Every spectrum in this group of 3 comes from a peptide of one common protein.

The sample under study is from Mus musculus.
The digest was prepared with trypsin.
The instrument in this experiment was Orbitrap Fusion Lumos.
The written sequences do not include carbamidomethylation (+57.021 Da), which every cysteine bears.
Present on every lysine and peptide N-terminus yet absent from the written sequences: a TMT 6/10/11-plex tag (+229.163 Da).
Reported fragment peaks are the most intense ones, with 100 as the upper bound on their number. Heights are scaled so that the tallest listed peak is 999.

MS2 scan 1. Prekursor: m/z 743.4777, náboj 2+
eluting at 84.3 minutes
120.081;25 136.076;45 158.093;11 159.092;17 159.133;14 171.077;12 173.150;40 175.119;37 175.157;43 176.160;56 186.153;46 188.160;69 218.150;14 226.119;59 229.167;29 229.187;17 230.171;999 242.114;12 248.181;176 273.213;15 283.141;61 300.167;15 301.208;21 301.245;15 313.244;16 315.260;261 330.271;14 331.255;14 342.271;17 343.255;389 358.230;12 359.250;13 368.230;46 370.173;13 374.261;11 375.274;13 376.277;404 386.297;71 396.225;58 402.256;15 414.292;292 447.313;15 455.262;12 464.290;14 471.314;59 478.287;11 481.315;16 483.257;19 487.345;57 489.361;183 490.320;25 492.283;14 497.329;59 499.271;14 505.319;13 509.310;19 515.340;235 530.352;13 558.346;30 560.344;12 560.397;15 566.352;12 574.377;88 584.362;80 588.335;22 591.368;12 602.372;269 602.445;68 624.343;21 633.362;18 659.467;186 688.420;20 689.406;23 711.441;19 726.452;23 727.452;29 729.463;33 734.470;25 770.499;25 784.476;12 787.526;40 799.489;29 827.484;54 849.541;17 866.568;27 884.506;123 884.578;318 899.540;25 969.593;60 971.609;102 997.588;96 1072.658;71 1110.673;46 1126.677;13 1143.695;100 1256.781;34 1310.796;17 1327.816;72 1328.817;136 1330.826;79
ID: LATSPQGLLK
Probability: 99%
Not ruled out: n/a
Fragment assignments: 376.277 y1, 489.361 y2, 602.445 y3, 659.467 y4, 787.526 y5, 884.578 y6, 971.609 y7, 1072.658 y8, 1143.695 y9, 343.255 b1, 414.292 b2, 515.340 b3, 602.372 b4, 827.484 b6, 884.506 b7, 997.588 b8, 1110.673 b9, 359.250 y1-NH3, 770.499 y5-NH3, 1126.677 y9-NH3, 497.329 b3-H2O, 584.362 b4-H2O, 315.260 a1, 386.297 a2, 487.345 a3, 574.377 a4, 799.489 a6, 969.593 a8, 734.470 precursor-H2O++, 226.119 PQ internal, 283.141 PQG internal, 370.173 SPQG internal, 396.225 PQGL internal, 509.310 PQGLL internal, 230.171 intact tag

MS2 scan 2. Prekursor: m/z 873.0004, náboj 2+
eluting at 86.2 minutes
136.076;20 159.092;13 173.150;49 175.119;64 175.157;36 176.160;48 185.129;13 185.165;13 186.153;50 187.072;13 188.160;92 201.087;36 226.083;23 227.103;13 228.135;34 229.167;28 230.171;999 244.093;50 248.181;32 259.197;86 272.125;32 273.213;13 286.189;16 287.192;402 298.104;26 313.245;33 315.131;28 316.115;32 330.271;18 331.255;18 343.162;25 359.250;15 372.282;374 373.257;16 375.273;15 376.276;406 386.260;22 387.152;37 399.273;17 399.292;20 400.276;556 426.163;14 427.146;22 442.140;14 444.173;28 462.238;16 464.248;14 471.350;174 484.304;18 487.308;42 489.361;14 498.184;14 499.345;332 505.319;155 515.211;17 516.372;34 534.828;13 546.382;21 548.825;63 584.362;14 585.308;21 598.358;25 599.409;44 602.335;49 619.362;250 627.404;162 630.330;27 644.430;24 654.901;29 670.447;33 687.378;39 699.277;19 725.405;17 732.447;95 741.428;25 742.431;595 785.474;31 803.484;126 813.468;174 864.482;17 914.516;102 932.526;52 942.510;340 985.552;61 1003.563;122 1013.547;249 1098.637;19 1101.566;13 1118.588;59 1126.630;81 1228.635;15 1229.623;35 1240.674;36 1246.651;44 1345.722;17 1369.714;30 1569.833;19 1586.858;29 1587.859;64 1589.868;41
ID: GLVQDAEAINEK
Probability: 99%
Not ruled out: n/a
Fragment assignments: 376.276 y1, 505.319 y2, 619.362 y3, 732.447 y4, 803.484 y5, 932.526 y6, 1003.563 y7, 1118.588 y8, 1246.651 y9, 1345.722 y10, 287.192 b1, 400.276 b2, 499.345 b3, 627.404 b4, 742.431 b5, 813.468 b6, 942.510 b7, 1013.547 b8, 1126.630 b9, 1240.674 b10, 1369.714 b11, 359.250 y1-NH3, 487.308 y2-H2O, 602.335 y3-NH3, 785.474 y5-H2O, 914.516 y6-H2O, 985.552 y7-H2O, 1101.566 y8-NH3, 1228.635 y9-H2O, 1229.623 y9-NH3, 725.405 b5-NH3, 259.197 a1, 372.282 a2, 471.350 a3, 599.409 a4, 1098.637 a9, 864.482 precursor-NH3++, 185.129 AI internal, 187.072 DA internal, 201.087 AE internal, 228.135 VQ internal, 244.093 QD internal, 272.125 AEA internal, 298.104 DAE-H2O internal, 315.131 QDA internal, 316.115 DAE internal, 343.162 VQD internal, 387.152 DAEA internal, 444.173 QDAE internal, 230.171 intact tag

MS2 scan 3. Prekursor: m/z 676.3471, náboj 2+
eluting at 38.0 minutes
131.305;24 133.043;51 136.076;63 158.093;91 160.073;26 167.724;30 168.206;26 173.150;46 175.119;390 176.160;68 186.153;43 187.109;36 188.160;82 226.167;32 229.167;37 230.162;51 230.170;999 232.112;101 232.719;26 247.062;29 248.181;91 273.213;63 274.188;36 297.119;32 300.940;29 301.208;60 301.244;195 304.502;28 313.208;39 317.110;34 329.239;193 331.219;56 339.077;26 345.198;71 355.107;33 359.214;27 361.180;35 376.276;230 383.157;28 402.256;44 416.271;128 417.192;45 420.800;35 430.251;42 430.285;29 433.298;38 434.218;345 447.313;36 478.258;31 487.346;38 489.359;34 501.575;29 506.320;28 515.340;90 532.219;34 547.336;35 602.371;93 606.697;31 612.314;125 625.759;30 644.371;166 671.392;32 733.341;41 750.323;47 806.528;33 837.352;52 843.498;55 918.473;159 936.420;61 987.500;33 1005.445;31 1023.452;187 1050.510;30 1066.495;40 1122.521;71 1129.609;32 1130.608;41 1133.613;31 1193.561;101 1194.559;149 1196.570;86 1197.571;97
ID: VSVSSGGDCVR
Probability: 99%
Not ruled out: n/a
Fragment assignments: 175.119 y1, 274.188 y2, 434.218 y3, 750.323 y7, 837.352 y8, 936.420 y9, 1023.452 y10, 329.239 b1, 416.271 b2, 515.340 b3, 602.371 b4, 918.473 b8, 158.093 y1-NH3, 417.192 y3-NH3, 532.219 y4-NH3, 1005.445 y10-H2O, 671.392 b5-H2O, 301.244 a1, 487.346 a3, 317.110 SGGD internal, 133.043 immonium C(cam), 230.170 intact tag

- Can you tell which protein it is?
  Laminin subunit alpha-2 (Lama2, Q60675).